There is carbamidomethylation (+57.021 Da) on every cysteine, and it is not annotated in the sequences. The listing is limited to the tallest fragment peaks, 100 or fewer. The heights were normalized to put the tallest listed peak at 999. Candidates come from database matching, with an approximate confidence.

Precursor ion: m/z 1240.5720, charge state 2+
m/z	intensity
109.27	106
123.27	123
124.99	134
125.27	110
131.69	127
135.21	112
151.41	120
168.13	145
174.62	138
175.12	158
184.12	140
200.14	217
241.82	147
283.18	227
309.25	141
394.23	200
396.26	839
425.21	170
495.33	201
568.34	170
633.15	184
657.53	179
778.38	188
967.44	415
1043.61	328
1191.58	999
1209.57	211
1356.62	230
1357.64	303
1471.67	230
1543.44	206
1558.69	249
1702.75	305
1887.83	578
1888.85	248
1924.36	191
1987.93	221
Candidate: KAT[+79.9663]IVNAGSSDFLEGEQVEYSR
ID confidence: very strong, 98%
Elemental formula: C103H163N28O41P; Calculated monoisotopic mass: 2479.1268 Da; Precursor error: +1.1 ppm; Residues the ladder does not order: K1-A2, T3-V5, N6-A7, G8-S9, D11-F12, L13-E14, G15-E19, Y20-S21
Assigned peaks: 1191.58 is precursor-H3PO4²⁺ | 396.26 is b4-H3PO4 | 1887.83 is y17 | 967.44 is y8 | 1702.75 is y15 | 1558.69 is y13 | 1888.85 is y17 isotope | 1471.67 is y12 | 283.18 is b3-H3PO4 | 200.14 is b2 | 1209.57 is y10 | 495.33 is b5-H3PO4 | 778.38 is b7 | 425.21 is y3 | 175.12 is y1

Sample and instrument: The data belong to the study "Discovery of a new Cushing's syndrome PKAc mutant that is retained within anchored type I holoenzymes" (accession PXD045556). The study covers Escherichia coli and Homo sapiens.